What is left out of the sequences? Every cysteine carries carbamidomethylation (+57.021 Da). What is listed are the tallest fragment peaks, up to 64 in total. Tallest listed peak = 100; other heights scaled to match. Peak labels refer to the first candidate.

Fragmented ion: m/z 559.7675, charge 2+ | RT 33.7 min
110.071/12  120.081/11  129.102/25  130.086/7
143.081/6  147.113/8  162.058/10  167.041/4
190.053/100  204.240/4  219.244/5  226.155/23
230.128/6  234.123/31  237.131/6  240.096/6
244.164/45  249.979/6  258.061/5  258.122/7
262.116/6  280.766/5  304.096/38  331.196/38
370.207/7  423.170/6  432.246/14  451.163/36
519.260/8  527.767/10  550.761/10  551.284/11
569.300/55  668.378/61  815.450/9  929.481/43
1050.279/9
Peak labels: y1+ +K 147.113, y2+ +P 244.164, y3+ +S 331.196, y4+ +T 432.246, y5+ +H 569.300, y6+ +V 668.378, y7+ +F 815.450, y8+ +N 929.481, b1+ +[+42.0106]-M[+15.9949] 190.053, b2+ +N 304.096, b3+ +F 451.163, y1-H2O+ 129.102, y1-NH3+ 130.086, y2-H2O+ 226.155, y5-H2O+ 551.284, b2-CH4SO+ 240.096, a1+ 162.058, a3+ 423.170, parent-CH4SO++ 527.767, parent-H2O++ 550.761, internal NF-CO 234.123, internal NF 262.116, immonium H 110.071, immonium F 120.081
Best match: [+42.0106]-M[+15.9949]NFVHTSPK (confidence 99%)
Modifications: acetylation on the N-terminus and oxidation on M1 | Precursor error: -2.0 ppm | Share of listed intensity explained: 89% | Backbone bonds with an ion: 8 of 8 | Neutral mass: 1117.520 Da | Order not fixed by the main ion series: none

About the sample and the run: The analysed material came from Homo sapiens. Tandem mass spectra were obtained by HCD.